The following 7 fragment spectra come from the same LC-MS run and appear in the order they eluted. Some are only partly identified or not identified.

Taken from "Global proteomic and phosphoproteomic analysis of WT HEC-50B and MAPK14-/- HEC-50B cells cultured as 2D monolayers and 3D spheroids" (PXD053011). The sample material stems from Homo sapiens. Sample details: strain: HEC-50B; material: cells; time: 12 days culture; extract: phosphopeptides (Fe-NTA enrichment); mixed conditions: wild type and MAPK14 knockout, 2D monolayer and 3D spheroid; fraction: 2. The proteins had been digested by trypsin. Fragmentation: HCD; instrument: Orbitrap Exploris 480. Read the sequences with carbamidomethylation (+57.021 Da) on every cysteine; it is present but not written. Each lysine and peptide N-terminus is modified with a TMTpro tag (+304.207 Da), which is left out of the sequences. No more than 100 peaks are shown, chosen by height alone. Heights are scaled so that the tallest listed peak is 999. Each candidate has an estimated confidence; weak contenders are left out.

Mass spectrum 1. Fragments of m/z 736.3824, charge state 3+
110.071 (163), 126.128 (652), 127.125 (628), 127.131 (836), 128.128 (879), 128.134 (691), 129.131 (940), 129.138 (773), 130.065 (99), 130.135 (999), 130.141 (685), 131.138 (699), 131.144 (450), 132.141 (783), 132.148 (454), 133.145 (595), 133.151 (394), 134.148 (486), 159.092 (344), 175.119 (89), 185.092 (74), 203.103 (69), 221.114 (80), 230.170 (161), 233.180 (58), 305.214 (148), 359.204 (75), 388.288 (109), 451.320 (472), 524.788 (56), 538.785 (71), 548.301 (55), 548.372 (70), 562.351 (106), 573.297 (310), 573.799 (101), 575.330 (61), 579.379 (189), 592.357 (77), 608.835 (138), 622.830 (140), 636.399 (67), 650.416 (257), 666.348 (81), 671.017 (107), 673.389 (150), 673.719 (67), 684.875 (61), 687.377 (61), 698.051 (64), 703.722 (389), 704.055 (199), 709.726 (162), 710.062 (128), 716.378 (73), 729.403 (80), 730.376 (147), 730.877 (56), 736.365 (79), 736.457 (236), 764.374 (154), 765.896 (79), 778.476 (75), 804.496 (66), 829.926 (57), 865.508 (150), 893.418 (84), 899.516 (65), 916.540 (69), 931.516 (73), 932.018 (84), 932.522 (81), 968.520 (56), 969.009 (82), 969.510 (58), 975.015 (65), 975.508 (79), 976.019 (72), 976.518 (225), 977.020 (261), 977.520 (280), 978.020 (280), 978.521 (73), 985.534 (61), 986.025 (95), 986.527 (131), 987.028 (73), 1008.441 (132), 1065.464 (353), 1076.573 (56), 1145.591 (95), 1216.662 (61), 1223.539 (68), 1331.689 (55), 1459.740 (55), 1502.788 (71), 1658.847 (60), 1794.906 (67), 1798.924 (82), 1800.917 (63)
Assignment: MRPGVACS[+79.9663]VSQAQK
Confidence: 0.99
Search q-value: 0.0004 | Protein match: Large ribosomal subunit protein uL6 (RPL9, P32969)
Fragment annotation: 126.128 (tag reporter); 127.125 (tag reporter); 127.131 (tag reporter); 128.128 (tag reporter); 128.134 (tag reporter); 129.131 (tag reporter); 129.138 (tag reporter); 130.135 (tag reporter); 130.141 (tag reporter); 131.138 (tag reporter); 131.144 (tag reporter); 132.141 (tag reporter); 132.148 (tag reporter); 133.145 (tag reporter); 133.151 (tag reporter); 134.148 (tag reporter); 305.214 (cleaved tag); 451.320 (y1); 538.785 (b7++); 562.351 (y2-NH3); 573.297 (b8-H3PO4++); 573.799 (b8-H3PO4++ isotope); 575.330 (b2-NH3); 579.379 (y2); 592.357 (b2); 622.830 (b9-H3PO4++); 650.416 (y3); 666.348 (b10-H3PO4++); 703.722 (precursor-H3PO4+++); 704.055 (precursor-H3PO4+++ isotope); 729.403 (b4-NH3); 730.376 (precursor-H2O+++); 765.896 (b12-H3PO4++); 778.476 (y4); 829.926 (b13-H3PO4++); 865.508 (y5); 899.516 (b6-NH3); 916.540 (b6); 1076.573 (b7); 1145.591 (b8-H3PO4); 1331.689 (b10-H3PO4); 1459.740 (b11-H3PO4); 1658.847 (b13-H3PO4)

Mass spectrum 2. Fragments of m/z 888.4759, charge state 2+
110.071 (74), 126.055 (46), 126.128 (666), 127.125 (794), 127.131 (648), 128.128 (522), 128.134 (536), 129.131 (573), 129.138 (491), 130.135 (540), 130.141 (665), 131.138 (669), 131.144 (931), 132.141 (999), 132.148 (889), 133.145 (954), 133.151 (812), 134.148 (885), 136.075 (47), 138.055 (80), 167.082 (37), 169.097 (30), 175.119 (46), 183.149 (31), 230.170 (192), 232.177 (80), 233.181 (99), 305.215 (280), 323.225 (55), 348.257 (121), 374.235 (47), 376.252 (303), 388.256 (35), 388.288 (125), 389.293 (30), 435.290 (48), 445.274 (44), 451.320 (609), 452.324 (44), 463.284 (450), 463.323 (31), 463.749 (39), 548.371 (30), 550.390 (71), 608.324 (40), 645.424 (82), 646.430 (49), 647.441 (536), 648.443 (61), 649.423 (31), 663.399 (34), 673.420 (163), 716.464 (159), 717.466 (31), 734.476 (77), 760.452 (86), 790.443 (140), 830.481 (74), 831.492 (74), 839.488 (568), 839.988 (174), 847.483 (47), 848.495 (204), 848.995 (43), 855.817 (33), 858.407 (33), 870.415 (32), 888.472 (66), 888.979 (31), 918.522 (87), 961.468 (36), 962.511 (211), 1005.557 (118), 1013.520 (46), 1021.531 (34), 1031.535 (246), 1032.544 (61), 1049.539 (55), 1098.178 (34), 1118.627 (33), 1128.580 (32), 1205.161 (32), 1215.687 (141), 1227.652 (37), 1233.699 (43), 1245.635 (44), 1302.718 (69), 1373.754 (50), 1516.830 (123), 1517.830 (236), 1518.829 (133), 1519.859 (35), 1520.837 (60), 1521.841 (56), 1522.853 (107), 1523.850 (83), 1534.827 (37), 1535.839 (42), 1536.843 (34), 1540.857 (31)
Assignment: ASPLSSDS[+79.9663]PVK
Confidence: 0.99
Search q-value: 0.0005 | Protein match: C2 domain-containing protein 2 (C2CD2, Q9Y426)
Fragment annotation: 126.128 (tag reporter); 127.125 (tag reporter); 127.131 (tag reporter); 128.128 (tag reporter); 128.134 (tag reporter); 129.131 (tag reporter); 129.138 (tag reporter); 130.135 (tag reporter); 130.141 (tag reporter); 131.138 (tag reporter); 131.144 (tag reporter); 132.141 (tag reporter); 132.148 (tag reporter); 133.145 (tag reporter); 133.151 (tag reporter); 134.148 (tag reporter); 305.215 (cleaved tag); 348.257 (a1); 376.252 (b1); 435.290 (a2); 445.274 (b2-H2O); 451.320 (y1); 452.324 (y1 isotope); 463.284 (b2); 550.390 (y2); 645.424 (a4); 646.430 (a4 isotope); 647.441 (y3); 648.443 (y3 isotope); 673.420 (b4); 716.464 (y4-H3PO4); 717.466 (y4-H3PO4 isotope); 760.452 (b5); 839.488 (precursor-H3PO4++); 839.988 (precursor-H3PO4++ isotope); 847.483 (b6); 888.472 (precursor++); 888.979 (precursor++ isotope); 918.522 (y6-H3PO4); 962.511 (b7); 1005.557 (y7-H3PO4); 1031.535 (b8-H3PO4); 1032.544 (b8-H3PO4 isotope); 1118.627 (y8-H3PO4); 1128.580 (b9-H3PO4); 1215.687 (y9-H3PO4); 1227.652 (b10-H3PO4); 1302.718 (y10-H3PO4)

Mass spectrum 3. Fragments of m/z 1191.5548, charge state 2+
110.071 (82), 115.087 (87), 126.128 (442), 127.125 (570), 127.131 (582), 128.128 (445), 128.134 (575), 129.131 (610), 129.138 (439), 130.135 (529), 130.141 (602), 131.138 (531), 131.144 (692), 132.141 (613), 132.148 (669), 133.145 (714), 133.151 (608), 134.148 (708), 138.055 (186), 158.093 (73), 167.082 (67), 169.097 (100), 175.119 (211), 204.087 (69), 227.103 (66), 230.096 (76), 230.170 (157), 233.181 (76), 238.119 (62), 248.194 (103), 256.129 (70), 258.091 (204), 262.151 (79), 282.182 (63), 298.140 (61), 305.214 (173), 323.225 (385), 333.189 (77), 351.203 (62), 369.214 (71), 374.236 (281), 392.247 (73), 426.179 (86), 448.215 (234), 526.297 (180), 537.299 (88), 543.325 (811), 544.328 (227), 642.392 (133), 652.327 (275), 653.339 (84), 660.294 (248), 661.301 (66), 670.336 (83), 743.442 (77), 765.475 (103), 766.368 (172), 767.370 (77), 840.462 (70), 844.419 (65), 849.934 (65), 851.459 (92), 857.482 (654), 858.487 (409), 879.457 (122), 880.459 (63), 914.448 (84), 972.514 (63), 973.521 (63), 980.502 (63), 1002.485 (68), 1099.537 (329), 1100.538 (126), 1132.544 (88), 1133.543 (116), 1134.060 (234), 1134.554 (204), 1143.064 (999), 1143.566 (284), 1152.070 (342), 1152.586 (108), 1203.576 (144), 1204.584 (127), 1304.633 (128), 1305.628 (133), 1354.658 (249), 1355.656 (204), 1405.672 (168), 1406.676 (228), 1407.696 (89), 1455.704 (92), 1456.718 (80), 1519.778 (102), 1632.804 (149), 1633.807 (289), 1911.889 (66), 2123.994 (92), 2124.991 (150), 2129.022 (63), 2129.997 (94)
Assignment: S[+79.9663]YDNLTTACDNTVPLASR
Confidence: 0.99
Protein match: Phosphatidylinositol-3,5-bisphosphate 3-phosphatase MTMR3 (MTMR3, Q13615)
Fragment annotation: 126.128 (tag reporter); 127.125 (tag reporter); 127.131 (tag reporter); 128.128 (tag reporter); 128.134 (tag reporter); 129.131 (tag reporter); 129.138 (tag reporter); 130.135 (tag reporter); 130.141 (tag reporter); 131.138 (tag reporter); 131.144 (tag reporter); 132.141 (tag reporter); 132.148 (tag reporter); 133.145 (tag reporter); 133.151 (tag reporter); 134.148 (tag reporter); 158.093 (y1-NH3); 175.119 (y1); 262.151 (y2); 282.182 (int(PLA)); 305.214 (cleaved tag); 333.189 (y3); 369.214 (int(PLAS)); 526.297 (y5-NH3); 537.299 (b2-H3PO4); 543.325 (y5); 544.328 (y5 isotope); 642.392 (y6); 652.327 (b3-H3PO4); 743.442 (y7); 766.368 (b4-H3PO4); 767.370 (b4-H3PO4 isotope); 840.462 (y8-NH3); 857.482 (y8); 858.487 (y8 isotope); 879.457 (b5-H3PO4); 880.459 (b5-H3PO4 isotope); 972.514 (y9); 973.521 (y9 isotope); 980.502 (b6-H3PO4); 1132.544 (y10); 1133.543 (y10 isotope); 1152.586 (b8-H3PO4); 1203.576 (y11); 1204.584 (y11 isotope); 1304.633 (y12); 1305.628 (y12 isotope); 1405.672 (y13); 1406.676 (y13 isotope); 1632.804 (y15); 1633.807 (y15 isotope)

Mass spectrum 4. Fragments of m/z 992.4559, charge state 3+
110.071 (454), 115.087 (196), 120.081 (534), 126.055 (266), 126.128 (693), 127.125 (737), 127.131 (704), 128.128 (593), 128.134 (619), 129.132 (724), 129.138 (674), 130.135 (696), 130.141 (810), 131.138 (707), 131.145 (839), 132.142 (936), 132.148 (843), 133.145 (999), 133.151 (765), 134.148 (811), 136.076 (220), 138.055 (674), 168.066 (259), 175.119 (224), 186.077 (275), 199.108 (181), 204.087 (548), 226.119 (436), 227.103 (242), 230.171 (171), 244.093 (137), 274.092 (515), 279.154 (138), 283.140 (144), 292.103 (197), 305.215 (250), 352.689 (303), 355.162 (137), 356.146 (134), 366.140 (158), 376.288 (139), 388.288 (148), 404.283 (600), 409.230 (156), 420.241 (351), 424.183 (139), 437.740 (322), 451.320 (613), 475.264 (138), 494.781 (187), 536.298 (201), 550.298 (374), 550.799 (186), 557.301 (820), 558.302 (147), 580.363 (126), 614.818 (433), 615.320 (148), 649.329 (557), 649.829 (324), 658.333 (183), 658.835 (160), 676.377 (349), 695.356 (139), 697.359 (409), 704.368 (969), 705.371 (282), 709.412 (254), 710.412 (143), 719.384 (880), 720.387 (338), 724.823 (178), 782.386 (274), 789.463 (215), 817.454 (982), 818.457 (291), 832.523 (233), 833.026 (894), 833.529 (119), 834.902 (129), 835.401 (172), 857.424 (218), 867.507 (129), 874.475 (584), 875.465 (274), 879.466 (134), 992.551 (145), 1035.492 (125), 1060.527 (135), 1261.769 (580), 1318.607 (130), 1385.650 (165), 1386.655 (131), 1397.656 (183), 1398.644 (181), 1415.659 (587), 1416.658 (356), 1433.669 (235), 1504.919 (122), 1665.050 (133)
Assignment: DHFLGPQESFPEENASS[+79.9663]PFTQAR
Confidence: 0.95
Protein match: Protein unc-13 homolog B (UNC13B, O14795)
Fragment annotation: 110.071 (immonium H); 120.081 (immonium F); 126.128 (tag reporter); 127.125 (tag reporter); 127.131 (tag reporter); 128.128 (tag reporter); 128.134 (tag reporter); 129.132 (tag reporter); 129.138 (tag reporter); 130.135 (tag reporter); 130.141 (tag reporter); 131.138 (tag reporter); 131.145 (tag reporter); 132.142 (tag reporter); 132.148 (tag reporter); 133.145 (tag reporter); 133.151 (tag reporter); 134.148 (tag reporter); 175.119 (y1); 199.108 (int(PE-CO)); 226.119 (int(PQ)); 227.103 (int(PE)); 244.093 (int(EN)); 279.154 (b2++); 283.140 (int(GPQ)); 305.215 (cleaved tag); 352.689 (b3++); 355.162 (int(PQE)); 356.146 (int(PEE)); 409.230 (b4++); 420.241 (b1); 437.740 (b5++); 475.264 (y4); 550.298 (b7++); 550.799 (b7++ isotope); 557.301 (b2); 558.302 (b2 isotope); 614.818 (b8++); 615.320 (b8++ isotope); 649.329 (b9-H2O++); 649.829 (b9-H2O++ isotope); 658.333 (b9++); 658.835 (b9++ isotope); 676.377 (a3); 704.368 (b3); 705.371 (b3 isotope); 719.384 (y6); 720.387 (y6 isotope); 789.463 (a4); 817.454 (b4); 818.457 (b4 isotope); 874.475 (b5); 1060.527 (y10-H3PO4); 1318.607 (y12-H3PO4); 1415.659 (y13-H3PO4); 1416.658 (y13-H3PO4 isotope)

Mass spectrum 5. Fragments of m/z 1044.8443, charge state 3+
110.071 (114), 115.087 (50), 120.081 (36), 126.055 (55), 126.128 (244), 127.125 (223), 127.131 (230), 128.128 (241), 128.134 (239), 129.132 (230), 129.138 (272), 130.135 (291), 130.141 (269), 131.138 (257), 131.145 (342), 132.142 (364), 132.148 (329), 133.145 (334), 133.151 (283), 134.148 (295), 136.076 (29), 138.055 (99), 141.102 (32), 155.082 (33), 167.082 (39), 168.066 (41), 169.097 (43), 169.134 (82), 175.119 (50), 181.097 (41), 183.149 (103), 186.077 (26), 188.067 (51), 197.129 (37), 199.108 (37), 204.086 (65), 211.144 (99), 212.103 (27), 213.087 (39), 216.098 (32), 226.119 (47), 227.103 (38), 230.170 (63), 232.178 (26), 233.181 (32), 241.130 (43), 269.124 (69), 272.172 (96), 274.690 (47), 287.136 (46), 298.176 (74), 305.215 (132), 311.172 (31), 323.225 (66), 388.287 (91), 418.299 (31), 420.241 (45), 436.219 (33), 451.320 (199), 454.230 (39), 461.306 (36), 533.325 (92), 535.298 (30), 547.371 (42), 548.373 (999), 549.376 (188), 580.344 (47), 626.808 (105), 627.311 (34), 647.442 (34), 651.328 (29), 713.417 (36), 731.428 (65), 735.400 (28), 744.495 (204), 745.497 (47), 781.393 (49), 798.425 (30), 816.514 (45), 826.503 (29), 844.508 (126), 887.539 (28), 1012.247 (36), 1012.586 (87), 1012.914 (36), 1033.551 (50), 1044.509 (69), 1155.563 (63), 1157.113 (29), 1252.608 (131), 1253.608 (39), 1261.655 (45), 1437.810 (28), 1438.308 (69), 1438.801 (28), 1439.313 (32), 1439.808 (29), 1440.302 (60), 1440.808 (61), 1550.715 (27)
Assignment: DLPTIPGVTS[+79.9663]PSSDEPPMEASQSHLR
Confidence: 0.45
Also possible: DLPTIPGVTSPSS[+79.9663]DEPPMEASQSHLR, probability 0.20; DLPTIPGVT[+79.9663]SPSSDEPPMEASQSHLR, probability 0.15; DLPTIPGVTSPS[+79.9663]SDEPPMEASQSHLR, probability 0.10
Protein match: Eukaryotic translation initiation factor 4E-binding protein 1 (EIF4EBP1, Q13541)
Fragment annotation under the best match: 110.071 (immonium H); 126.128 (tag reporter); 127.125 (tag reporter); 127.131 (tag reporter); 128.128 (tag reporter); 128.134 (tag reporter); 129.132 (tag reporter); 129.138 (tag reporter); 130.135 (tag reporter); 130.141 (tag reporter); 131.138 (tag reporter); 131.145 (tag reporter); 132.142 (tag reporter); 132.148 (tag reporter); 133.145 (tag reporter); 133.151 (tag reporter); 134.148 (tag reporter); 175.119 (y1); 305.215 (cleaved tag); 420.241 (b1); 533.325 (b2); 626.808 (y11++); 627.311 (y11++ isotope); 713.417 (b4-H2O); 731.428 (b4); 781.393 (y7-NH3); 798.425 (y7); 816.514 (a5); 826.503 (b5-H2O); 844.508 (b5); 1155.563 (y10); 1252.608 (y11); 1253.608 (y11 isotope)

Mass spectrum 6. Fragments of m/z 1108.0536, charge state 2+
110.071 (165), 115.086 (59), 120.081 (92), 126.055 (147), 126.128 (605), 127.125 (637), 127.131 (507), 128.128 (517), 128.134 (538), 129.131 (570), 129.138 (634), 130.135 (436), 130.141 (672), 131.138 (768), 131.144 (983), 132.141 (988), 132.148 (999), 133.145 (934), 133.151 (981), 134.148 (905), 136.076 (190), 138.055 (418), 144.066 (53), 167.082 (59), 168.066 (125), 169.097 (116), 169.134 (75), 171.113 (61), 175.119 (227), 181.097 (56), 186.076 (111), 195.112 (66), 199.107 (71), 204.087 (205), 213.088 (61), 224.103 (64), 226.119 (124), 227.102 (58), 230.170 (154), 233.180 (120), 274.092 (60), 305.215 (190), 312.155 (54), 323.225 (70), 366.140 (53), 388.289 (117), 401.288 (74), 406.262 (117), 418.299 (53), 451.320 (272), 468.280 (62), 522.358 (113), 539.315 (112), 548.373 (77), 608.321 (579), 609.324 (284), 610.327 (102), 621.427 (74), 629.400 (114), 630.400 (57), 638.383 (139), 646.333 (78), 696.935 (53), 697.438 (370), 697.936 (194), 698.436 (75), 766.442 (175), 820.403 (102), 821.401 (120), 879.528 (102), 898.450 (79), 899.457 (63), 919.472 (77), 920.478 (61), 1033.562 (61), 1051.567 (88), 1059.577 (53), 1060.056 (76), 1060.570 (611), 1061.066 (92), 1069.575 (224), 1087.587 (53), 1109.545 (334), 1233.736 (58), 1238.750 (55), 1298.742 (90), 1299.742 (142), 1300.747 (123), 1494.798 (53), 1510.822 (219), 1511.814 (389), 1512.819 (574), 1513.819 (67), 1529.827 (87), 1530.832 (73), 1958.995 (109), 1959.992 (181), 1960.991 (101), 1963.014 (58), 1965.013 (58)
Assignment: TSDPDVILCNS[+79.9663]VELIR
Confidence: 0.90
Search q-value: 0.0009 | Protein match: Probable RNA polymerase II nuclear localization protein SLC7A6OS (SLC7A6OS, Q96CW6)
Fragment annotation: 126.128 (tag reporter); 127.125 (tag reporter); 127.131 (tag reporter); 128.128 (tag reporter); 128.134 (tag reporter); 129.131 (tag reporter); 129.138 (tag reporter); 130.135 (tag reporter); 130.141 (tag reporter); 131.138 (tag reporter); 131.144 (tag reporter); 132.141 (tag reporter); 132.148 (tag reporter); 133.145 (tag reporter); 133.151 (tag reporter); 134.148 (tag reporter); 175.119 (y1); 305.215 (cleaved tag); 401.288 (y3); 406.262 (b1); 608.321 (b3); 609.324 (b3 isotope); 610.327 (b3 2nd isotope); 629.400 (y5); 630.400 (y5 isotope); 820.403 (b5); 919.472 (b6); 920.478 (b6 isotope)

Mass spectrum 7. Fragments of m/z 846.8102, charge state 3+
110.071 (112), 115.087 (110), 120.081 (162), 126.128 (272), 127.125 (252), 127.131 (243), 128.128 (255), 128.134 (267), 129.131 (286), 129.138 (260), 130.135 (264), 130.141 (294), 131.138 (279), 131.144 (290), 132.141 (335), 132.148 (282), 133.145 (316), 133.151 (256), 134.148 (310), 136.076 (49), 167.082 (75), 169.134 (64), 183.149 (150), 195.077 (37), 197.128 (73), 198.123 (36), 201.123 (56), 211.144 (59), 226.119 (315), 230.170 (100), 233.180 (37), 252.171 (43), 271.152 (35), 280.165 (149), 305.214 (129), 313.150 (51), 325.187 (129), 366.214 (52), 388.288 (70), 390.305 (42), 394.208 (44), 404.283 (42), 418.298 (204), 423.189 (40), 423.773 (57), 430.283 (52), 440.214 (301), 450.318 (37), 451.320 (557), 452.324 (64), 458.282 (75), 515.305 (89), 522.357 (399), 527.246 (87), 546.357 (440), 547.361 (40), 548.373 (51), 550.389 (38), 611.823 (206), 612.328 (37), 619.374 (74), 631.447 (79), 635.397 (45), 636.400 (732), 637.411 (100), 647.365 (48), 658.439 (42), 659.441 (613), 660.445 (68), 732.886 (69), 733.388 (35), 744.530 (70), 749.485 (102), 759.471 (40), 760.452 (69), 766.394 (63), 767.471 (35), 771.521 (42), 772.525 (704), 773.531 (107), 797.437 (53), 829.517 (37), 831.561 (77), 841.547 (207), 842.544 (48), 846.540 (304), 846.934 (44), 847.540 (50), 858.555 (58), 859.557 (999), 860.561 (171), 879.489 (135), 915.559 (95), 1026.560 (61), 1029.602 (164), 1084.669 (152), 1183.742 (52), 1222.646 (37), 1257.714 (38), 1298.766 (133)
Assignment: LQLLSPQVDINS[+79.9663]PINAK
Confidence: 0.99
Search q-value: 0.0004 | Protein match: Protein furry homolog-like (FRYL, O94915)
Fragment annotation: 126.128 (tag reporter); 127.125 (tag reporter); 127.131 (tag reporter); 128.128 (tag reporter); 128.134 (tag reporter); 129.131 (tag reporter); 129.138 (tag reporter); 130.135 (tag reporter); 130.141 (tag reporter); 131.138 (tag reporter); 131.144 (tag reporter); 132.141 (tag reporter); 132.148 (tag reporter); 133.145 (tag reporter); 133.151 (tag reporter); 134.148 (tag reporter); 183.149 (int(PI-CO)); 198.123 (int(PQ-CO)); 201.123 (int(LS)); 211.144 (int(PI)); 226.119 (int(PQ)); 305.214 (cleaved tag); 313.150 (int(SPQ)); 325.187 (int(PQV)); 390.305 (a1); 418.298 (b1); 423.773 (y5++); 440.214 (int(PQVD)); 451.320 (y1); 452.324 (y1 isotope); 458.282 (y6-H3PO4++); 515.305 (y7-H3PO4++); 522.357 (y2); 546.357 (b2); 547.361 (b2 isotope); 619.374 (y3-NH3); 631.447 (a3); 636.400 (y3); 659.441 (b3); 660.445 (b3 isotope); 744.530 (a4); 749.485 (y4); 772.525 (b4); 773.531 (b4 isotope); 829.517 (y5-NH3); 831.561 (a5); 841.547 (b5-H2O); 842.544 (b5-H2O isotope); 859.557 (b5); 860.561 (b5 isotope); 915.559 (y6-H3PO4); 1029.602 (y7-H3PO4); 1084.669 (b7); 1183.742 (b8); 1222.646 (y8-H2O); 1257.714 (y9-H3PO4); 1298.766 (b9)